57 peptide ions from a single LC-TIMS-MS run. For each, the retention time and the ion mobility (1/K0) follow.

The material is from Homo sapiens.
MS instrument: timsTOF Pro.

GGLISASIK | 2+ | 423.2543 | 39.6 min | 0.789
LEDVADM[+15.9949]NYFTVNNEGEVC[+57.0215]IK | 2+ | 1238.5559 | 71.9 min | 1.288
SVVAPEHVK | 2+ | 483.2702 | 17.4 min | 0.845
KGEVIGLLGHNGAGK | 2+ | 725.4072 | 35.3 min | 1.042
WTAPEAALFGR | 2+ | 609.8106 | 67.2 min | 0.907
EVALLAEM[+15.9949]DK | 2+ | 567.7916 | 61.5 min | 0.907
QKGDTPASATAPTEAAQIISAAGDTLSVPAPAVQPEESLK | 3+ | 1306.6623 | 88.4 min | 1.206
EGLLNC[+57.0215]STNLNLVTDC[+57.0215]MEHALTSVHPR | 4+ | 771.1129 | 89.9 min | 0.965
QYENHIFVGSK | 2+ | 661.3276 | 30.8 min | 0.970
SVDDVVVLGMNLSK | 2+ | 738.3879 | 77.1 min | 1.083
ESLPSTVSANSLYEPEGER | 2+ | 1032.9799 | 57.7 min | 1.154
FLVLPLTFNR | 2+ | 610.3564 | 87.9 min | 0.906
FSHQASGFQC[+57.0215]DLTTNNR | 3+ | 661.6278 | 36.3 min | 0.857
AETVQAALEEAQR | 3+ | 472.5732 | 46.8 min | 0.789
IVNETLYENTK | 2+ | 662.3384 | 35.9 min | 0.970
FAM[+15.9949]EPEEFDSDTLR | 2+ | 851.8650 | 54.3 min | 1.062
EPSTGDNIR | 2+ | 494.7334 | 17.4 min | 0.837
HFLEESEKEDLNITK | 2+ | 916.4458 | 42.6 min | 1.148
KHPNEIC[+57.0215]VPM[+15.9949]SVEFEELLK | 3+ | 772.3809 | 70.0 min | 0.912
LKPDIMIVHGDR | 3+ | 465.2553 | 39.3 min | 0.818
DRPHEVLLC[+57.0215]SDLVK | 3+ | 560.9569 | 47.1 min | 0.844
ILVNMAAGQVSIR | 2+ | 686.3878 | 62.1 min | 0.991
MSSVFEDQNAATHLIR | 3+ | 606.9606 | 55.9 min | 0.897
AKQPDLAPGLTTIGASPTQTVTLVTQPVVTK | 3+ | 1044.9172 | 79.7 min | 1.124
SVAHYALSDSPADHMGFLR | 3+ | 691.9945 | 57.6 min | 0.916
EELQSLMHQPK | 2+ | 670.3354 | 38.9 min | 0.990
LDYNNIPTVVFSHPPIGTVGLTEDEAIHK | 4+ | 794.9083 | 84.1 min | 1.054
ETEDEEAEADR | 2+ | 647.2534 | 17.1 min | 0.917
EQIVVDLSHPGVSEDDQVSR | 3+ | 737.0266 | 54.8 min | 0.907
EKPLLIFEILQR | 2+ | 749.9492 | 88.9 min | 1.017
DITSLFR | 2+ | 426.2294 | 67.3 min | 0.766
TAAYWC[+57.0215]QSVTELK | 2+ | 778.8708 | 57.2 min | 1.067
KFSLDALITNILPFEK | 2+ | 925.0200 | 103.7 min | 1.164
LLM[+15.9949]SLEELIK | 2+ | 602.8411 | 78.1 min | 0.924
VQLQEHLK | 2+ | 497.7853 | 23.7 min | 0.859
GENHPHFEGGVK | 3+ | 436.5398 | 15.8 min | 0.782
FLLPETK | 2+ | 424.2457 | 47.5 min | 0.788
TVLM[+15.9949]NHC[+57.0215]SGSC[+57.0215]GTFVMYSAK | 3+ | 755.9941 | 45.8 min | 1.000
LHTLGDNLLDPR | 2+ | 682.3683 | 51.3 min | 1.012
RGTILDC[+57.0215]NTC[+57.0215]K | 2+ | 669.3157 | 22.3 min | 0.952
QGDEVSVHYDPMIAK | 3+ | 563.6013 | 46.4 min | 0.890
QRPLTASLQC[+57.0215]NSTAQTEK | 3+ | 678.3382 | 30.3 min | 0.880
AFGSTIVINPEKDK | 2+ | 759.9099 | 45.5 min | 1.092
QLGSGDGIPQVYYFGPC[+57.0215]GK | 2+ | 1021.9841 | 72.3 min | 1.200
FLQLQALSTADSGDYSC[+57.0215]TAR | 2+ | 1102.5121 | 69.0 min | 1.231
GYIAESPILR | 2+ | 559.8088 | 52.0 min | 0.907
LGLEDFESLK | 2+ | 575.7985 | 71.6 min | 0.912
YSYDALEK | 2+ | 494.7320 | 35.5 min | 0.856
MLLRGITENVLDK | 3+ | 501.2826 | 58.8 min | 0.897
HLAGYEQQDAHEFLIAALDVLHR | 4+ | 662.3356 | 87.1 min | 0.918
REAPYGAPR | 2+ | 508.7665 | 15.5 min | 0.849
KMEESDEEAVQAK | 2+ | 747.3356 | 19.5 min | 1.033
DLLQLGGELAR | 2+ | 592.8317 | 73.5 min | 0.952
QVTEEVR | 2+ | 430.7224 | 15.6 min | 0.809
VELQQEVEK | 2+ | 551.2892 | 31.0 min | 0.901
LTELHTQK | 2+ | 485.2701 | 11.3 min | 0.857
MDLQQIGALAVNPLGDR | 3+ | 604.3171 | 88.7 min | 0.915